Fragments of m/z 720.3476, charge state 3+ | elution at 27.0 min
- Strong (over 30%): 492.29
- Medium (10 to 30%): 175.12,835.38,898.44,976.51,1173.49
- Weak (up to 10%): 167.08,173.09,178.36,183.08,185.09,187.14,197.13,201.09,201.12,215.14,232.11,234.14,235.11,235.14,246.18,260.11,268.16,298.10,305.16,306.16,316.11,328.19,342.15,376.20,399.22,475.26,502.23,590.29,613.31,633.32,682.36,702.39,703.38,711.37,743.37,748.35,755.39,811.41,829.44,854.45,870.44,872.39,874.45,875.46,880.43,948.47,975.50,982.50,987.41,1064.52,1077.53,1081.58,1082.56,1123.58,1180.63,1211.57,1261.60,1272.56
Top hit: RPNISNESPSELSDTELDR (90%)
Mods: none
Calculated monoisotopic mass: 2158.0138 Da
Explained intensity: 21%
Bonds covered: 8 of 18
Peaks accounted for: 175.12 = y1, 633.32 = y5, 682.36 = b6, 748.35 = y6, 811.41 = b7, 835.38 = y7, 870.44 = a8, 880.43 = b8-H2O, 898.44 = b8, 948.47 = y8, 1064.52 = b10-H2O, 1211.57 = b11, 1261.60 = y11

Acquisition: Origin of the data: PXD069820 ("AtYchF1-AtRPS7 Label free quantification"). Sample species: Arabidopsis thaliana. The sample: material: whole seedlings; time: 11 days old. The protease used was trypsin. The spectra come from Orbitrap Fusion Lumos, and fragmentation was by HCD.